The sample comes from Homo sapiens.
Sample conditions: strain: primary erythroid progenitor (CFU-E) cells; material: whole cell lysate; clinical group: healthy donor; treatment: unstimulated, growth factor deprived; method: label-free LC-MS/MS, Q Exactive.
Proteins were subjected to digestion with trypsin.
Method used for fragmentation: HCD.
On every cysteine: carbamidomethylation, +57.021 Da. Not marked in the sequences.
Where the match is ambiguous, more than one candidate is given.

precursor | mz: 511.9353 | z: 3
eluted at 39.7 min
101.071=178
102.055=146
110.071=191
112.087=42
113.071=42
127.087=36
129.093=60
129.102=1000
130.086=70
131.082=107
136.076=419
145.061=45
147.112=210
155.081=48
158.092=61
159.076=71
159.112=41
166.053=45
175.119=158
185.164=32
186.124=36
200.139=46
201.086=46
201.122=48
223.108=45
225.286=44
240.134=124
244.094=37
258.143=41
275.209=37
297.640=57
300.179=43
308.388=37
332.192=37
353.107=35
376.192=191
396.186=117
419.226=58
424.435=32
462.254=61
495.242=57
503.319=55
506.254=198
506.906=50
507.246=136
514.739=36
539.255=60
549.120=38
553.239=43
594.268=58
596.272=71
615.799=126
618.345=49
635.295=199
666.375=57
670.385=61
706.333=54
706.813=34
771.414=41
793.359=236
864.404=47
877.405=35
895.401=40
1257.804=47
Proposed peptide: AKASIQAASAESSGQK (almost certain)
PTMs: none
Theoretical neutral mass: 1532.7794 Da
Share of listed intensity explained: 44%
Backbone bonds with an ion: 10 of 15
Protein match: Deoxynucleotidyltransferase terminal-interacting protein 2 (DNTTIP2, Q5QJE6)
Taxon: Homo sapiens
Neutral mass: 1532.784 Da
Residues the ladder does not order: A1-K2, A3-Q6, G14-Q15
Assigned peaks: 147.112 = y1 +K, 332.192 = y3 +GQ, 419.226 = y4 +S, 506.254 = y5 +S, 635.295 = y6 +E, 706.333 = y7 +A, 793.359 = y8 +S, 864.404 = y9 +A, 200.139 = b2 +AK, 300.179 = b6++, 670.385 = b7 +A, 129.102 = y1-H2O, 130.086 = y1-NH3, 258.143 = y2-NH3, 127.087 = b3-H2O++, 101.071 = imm. Q, 102.055 = imm. E